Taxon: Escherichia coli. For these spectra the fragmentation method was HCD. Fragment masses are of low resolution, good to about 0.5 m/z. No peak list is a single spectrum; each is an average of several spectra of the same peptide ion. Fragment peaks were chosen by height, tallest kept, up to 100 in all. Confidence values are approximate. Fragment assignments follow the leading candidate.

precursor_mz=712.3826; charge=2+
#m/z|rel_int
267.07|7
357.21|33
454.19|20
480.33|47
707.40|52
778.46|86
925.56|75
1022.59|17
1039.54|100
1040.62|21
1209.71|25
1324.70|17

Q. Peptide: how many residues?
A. The peptide is 13 residues long.

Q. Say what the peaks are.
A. y4 at 480.33 | y6 +VQ at 707.40 | y7 +A at 778.46 | y8 +F at 925.56 | y9 +N at 1039.54 | y11 +GL at 1209.71 | y12 +D at 1324.70 | y9-NH3 at 1022.59 | a4 at 357.21 | y9 13C at 1040.62

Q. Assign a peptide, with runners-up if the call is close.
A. VDGLNFAVQYLGK
Certainty: 99%

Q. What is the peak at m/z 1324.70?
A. The annotation at m/z 1324.70 is y12, which stands for the last 12 residues (DGLNFAVQYLGK), charge 1+.

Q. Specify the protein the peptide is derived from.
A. Outer membrane porin F (ompF, P02931), residues 170 to 182.

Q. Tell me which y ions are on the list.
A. y4, y6, y7, y8, y9, y11 and y12.